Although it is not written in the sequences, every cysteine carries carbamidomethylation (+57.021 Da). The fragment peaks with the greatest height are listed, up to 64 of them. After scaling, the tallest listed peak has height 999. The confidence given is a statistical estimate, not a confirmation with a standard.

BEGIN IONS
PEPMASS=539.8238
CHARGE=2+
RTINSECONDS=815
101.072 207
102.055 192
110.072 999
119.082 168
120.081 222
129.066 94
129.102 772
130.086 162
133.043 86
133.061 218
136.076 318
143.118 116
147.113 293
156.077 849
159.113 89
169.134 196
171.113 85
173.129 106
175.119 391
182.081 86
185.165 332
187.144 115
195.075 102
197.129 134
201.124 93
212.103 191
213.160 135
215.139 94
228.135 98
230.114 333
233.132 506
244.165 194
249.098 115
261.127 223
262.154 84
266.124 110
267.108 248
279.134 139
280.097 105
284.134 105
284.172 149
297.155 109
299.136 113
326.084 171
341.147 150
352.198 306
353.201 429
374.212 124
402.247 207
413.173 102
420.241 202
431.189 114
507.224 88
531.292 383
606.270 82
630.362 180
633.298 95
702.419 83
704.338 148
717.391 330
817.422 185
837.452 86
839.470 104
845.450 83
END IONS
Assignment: KLNQVLVQH
Confidence: low
Lower-ranked matches: none found
Peak assignments: 101.072 = immonium Q, 110.072 = immonium H, 156.077 = y1, 266.124 = y2-H2O, 267.108 = y2-NH3, 284.134 = y2, 837.452 = y7

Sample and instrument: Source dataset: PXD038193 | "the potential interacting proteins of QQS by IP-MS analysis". Taxon: Arabidopsis thaliana. The sample: material: anthers; time: flower stage 12-15; genotype: wild type; extract: anti-FLAG immunoprecipitation. Protein cleavage by trypsin. Spectra were recorded on LTQ using HCD fragmentation.